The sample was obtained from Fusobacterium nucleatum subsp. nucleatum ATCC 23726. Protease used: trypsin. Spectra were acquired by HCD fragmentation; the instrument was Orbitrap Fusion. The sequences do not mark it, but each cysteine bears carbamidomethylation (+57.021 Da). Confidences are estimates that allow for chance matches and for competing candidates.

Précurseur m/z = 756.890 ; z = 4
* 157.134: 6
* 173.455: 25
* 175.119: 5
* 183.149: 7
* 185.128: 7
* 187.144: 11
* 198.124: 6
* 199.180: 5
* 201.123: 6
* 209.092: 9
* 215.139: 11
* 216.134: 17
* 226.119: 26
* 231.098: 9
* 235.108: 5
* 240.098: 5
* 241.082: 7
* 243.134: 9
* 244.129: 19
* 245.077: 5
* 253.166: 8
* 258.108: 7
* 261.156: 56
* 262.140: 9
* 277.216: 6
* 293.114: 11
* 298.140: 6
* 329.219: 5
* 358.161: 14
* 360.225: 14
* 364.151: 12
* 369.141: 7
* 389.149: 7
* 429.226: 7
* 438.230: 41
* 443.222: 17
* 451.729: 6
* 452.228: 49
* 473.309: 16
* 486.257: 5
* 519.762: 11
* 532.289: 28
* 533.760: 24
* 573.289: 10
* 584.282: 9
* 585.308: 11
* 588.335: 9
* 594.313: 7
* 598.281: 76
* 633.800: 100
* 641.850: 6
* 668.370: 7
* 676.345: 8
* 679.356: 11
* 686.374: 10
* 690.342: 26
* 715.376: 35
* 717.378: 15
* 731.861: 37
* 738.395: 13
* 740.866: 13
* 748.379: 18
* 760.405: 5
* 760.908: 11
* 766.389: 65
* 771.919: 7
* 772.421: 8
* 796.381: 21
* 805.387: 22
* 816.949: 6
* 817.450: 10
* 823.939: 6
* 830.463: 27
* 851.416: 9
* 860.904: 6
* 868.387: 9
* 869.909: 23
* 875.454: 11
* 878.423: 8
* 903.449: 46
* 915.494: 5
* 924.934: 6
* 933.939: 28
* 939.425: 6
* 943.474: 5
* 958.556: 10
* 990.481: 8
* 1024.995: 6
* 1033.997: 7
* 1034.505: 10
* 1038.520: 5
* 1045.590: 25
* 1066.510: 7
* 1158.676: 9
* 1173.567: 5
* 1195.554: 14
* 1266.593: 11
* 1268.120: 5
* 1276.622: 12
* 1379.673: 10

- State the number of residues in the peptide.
  It has 25 residues.

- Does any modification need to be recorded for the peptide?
  No.

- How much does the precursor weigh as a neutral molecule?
  Using (m/z − 1.00728) × 4, the mass is 3023.531 Da.

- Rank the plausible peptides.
  - LRFDFSHYEALTEEQLSKIEDIVNK: 99%

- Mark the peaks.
  157.134 = int AL-CO, 185.128 = int AL, 187.144 = int LT-CO, 198.124 = int SK-H2O, 201.123 = int LS, 215.139 = int LT, 216.134 = int SK, 231.098 = int TE, 235.108 = int FS, 240.098 = int EQ-H2O, 243.134 = int IE, 244.129 = y2-NH3, 245.077 = int ED, 253.166 = b2-NH3, 258.108 = int EQ, 261.156 = y2, 293.114 = int YE, 329.219 = int LSK, 358.161 = int IED, 360.225 = y3, 364.151 = int YEA, 443.222 = b7-H2O++, 452.228 = b7++, 473.309 = y4, 486.257 = int KIED, 532.289 = b4, 533.760 = b8++, 588.335 = y5, 598.281 = b9++, 633.800 = b10++, 679.356 = b5, 690.342 = b11++, 717.378 = y6, 731.861 = b12-H2O++, 738.395 = a6, 740.866 = b12++, 748.379 = b6-H2O, 766.389 = b6, 796.381 = b13-H2O++, 805.387 = b13++, 830.463 = y7, 851.416 = b21+++, 860.904 = b14-H2O++, 869.909 = b14++, 875.454 = a7, 903.449 = b7, 915.494 = y16++, 924.934 = b15-H2O++, 933.939 = b15++, 958.556 = y8, 990.481 = b16++, 1024.995 = b17-H2O++, 1033.997 = b17++, 1034.505 = b17++ isotope, 1038.520 = a8, 1045.590 = y9, 1066.510 = b8, 1158.676 = y10, 1195.554 = b9, 1266.593 = b10, 1276.622 = b21++, 1379.673 = b11

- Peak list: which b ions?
  b4, b5, b6, b7, b8, b9, b10, b11, b12, b13, b14, b15, b16, b17 and b21.